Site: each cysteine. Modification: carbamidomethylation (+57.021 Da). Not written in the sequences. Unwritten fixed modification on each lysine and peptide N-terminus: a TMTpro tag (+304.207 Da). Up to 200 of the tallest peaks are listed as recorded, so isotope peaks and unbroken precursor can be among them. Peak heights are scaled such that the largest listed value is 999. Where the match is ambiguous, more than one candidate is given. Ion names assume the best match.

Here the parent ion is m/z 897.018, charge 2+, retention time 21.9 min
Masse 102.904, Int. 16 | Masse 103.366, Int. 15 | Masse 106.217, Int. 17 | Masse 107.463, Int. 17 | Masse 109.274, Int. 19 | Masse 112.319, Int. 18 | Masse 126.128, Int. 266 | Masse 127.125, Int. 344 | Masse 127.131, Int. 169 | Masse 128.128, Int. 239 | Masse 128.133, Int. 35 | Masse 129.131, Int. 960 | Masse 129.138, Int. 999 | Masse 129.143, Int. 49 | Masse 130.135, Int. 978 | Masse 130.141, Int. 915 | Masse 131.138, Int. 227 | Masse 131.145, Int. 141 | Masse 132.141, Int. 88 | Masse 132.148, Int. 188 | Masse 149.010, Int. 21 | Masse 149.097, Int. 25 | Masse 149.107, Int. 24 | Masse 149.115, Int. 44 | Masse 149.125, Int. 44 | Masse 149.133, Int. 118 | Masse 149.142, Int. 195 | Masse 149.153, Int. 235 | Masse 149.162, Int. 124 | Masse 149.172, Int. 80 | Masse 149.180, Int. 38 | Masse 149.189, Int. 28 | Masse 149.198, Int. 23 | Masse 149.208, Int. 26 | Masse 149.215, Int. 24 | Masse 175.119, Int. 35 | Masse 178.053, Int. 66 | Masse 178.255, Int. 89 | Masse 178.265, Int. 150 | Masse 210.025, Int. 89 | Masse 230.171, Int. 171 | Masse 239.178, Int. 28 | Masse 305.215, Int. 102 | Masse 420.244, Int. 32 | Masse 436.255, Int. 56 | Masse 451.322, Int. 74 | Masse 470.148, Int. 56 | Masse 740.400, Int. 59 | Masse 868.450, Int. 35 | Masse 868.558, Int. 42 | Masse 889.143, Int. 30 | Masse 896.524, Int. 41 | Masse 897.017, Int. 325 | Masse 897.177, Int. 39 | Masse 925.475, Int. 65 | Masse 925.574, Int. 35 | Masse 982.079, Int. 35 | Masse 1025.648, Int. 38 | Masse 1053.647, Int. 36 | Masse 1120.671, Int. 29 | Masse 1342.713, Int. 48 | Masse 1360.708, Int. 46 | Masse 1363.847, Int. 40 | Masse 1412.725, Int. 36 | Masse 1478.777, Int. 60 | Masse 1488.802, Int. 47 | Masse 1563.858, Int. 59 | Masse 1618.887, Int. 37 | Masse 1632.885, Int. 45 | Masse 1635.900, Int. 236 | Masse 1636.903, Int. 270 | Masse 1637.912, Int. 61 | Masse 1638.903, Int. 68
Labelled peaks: y_1 451.32; y_3 740.40; y_4 868.45; y_5 925.48; b_1 436.26; b_2 868.56; b_3 925.57; b_4 1053.65; b_6 1342.71; a_4 1025.65; parent²⁺ 897.02; tag ion 305.22; reporter 126.13; reporter 127.13; reporter 127.13; reporter 128.13; reporter 128.13; reporter 129.13; reporter 129.14; reporter 129.14; reporter 130.14; reporter 130.14; reporter 131.14; reporter 131.15; reporter 132.14; reporter 132.15
Best match: MKGQCEK (high)
Molecular formula: C58[13C]21H136N14[15N]6O21S2; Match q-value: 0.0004; Measured neutral mass: 1792.021 Da

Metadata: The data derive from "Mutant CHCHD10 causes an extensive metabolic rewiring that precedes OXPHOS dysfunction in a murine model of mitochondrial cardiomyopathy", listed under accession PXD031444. The sample originates from Mus musculus. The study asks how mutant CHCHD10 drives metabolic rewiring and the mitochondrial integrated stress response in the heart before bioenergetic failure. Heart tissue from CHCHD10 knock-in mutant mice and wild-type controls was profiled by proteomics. Conditions of this sample: material: heart. The proteins were cleaved with trypsin. Mass spectrometer Orbitrap Fusion Lumos, fragmentation HCD.